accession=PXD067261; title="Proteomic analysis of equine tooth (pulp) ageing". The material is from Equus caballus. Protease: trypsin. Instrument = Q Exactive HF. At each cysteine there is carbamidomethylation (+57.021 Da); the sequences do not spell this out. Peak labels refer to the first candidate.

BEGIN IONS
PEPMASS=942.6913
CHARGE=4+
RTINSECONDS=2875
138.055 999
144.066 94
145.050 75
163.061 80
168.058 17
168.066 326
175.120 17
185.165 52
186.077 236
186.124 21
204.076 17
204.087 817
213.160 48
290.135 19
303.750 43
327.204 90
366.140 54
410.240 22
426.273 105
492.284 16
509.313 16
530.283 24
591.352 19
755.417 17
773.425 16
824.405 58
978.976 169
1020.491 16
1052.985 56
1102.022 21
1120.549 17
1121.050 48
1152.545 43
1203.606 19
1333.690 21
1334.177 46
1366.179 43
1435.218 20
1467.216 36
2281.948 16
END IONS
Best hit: unidentified